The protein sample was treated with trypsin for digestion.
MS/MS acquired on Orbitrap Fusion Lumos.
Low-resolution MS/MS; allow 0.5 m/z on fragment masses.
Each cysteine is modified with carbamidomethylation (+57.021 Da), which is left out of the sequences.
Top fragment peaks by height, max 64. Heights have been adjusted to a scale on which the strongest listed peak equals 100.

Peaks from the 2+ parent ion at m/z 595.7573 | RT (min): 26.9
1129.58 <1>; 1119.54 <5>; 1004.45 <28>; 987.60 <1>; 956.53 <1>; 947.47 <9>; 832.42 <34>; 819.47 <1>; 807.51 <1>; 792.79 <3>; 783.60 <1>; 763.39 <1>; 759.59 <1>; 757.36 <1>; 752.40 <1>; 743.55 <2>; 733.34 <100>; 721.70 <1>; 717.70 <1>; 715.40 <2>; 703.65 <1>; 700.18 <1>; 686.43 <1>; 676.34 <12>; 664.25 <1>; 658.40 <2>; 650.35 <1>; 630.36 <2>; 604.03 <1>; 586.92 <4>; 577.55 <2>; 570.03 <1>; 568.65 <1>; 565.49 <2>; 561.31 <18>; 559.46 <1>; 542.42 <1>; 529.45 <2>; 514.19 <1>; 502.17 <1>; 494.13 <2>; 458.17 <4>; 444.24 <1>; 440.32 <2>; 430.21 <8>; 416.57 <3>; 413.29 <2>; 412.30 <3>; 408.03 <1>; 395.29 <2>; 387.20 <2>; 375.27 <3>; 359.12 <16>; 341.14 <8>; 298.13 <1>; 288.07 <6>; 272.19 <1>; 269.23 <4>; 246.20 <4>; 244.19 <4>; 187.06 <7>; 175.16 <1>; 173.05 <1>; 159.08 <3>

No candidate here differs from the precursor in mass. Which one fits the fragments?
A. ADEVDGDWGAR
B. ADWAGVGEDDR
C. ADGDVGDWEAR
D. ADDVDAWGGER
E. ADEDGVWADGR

C, peptide ADGDVGDWEAR. Totals of matched b and y ions: 7 for A, 5 for B, 16 for C, 7 for D and 7 for E.

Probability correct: 99%
Ions assigned:
- y2 +AR, 246.20
- y3 +E, 375.27
- y4 +W, 561.31
- y5 +D, 676.34
- y6 +G, 733.34
- y7 +V, 832.42
- y8 +D, 947.47
- y9 +G, 1004.45
- y10 +D, 1119.54
- b2 +AD, 187.06
- b3 +G, 244.19
- b4 +D, 359.12
- b5 +V, 458.17
- b7 +GD, 630.36
- y6-18, 715.40
- b4-18, 341.14
- a5, 430.21
- parent-18^2+, 586.92